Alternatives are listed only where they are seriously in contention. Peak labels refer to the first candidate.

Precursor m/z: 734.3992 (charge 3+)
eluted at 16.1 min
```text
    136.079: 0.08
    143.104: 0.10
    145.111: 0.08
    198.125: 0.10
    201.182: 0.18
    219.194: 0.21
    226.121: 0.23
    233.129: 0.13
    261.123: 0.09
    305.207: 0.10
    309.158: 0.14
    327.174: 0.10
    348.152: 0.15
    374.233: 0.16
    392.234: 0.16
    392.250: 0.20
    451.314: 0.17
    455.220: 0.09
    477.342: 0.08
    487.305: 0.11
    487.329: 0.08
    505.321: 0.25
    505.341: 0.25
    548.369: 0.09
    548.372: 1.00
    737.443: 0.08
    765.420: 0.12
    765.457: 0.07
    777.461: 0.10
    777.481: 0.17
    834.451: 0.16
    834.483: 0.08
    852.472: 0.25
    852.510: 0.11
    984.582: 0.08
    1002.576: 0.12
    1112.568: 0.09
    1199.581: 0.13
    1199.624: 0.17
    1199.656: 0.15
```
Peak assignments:
m/z 451.314: y1+ +K(itraq8)
m/z 548.372: y2+ +P
m/z 777.481: y4+ +TQ
m/z 1002.576: y6+ +PQ
m/z 392.250: b1+ +(itraq8)-S
m/z 505.321: b2+ +L
m/z 765.457: b4+ +PY
m/z 852.472: b5+ +S
m/z 1199.624: b8+ +PYS
m/z 984.582: y6-H2O+
m/z 834.451: b5-H2O+
m/z 477.342: a2+
m/z 233.129: internal PY-CO
m/z 261.123: internal PY
m/z 348.152: internal PYS
Match: (itraq8)-SLPYSPYSPQTQPK(itraq8) 99%
PTMs: an iTRAQ 8-plex tag on the N-terminus and an iTRAQ 8-plex tag on K14
Formula: C87[13C]14H157N23[15N]2O29
Calculated monoisotopic mass: 2200.1989 Da
Explained intensity: 50%
Bonds covered: 8 of 13
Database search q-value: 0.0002
Measured neutral mass: 2200.176 Da
Stretches of unproven order: P3-Y4, P6-S8, P9-Q10, T11-Q12

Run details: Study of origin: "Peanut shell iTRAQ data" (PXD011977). The biological source of the sample is Arachis hypogaea. Conditions of this sample: run type: fraction series; material: shell; extract: high-pH reversed-phase peptide fraction; itraq channels: mixed treatment conditions. Proteins were subjected to digestion with trypsin. Instrument used: TripleTOF 5600.